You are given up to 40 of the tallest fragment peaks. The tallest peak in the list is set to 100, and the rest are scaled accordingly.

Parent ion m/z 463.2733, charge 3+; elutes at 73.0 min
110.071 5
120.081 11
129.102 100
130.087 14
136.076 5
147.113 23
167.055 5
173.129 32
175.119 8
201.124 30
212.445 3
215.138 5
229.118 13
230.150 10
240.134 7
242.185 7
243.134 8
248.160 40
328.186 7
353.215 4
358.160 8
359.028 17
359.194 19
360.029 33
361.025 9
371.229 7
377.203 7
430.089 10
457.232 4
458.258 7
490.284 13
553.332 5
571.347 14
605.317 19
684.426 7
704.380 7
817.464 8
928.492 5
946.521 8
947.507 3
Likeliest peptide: no peptide assigned
Precursor neutral mass: 1386.798 Da

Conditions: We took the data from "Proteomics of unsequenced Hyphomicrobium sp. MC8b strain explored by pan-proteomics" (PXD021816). The biological source of the sample is Hyphomicrobium sp. MC8b. Conditions of this sample: strain: MC8b; material: cells; medium: mineral minimal medium; time: exponential phase; genome: PRJEB40967. Proteolysis: trypsin. Instrument: Q Exactive HF.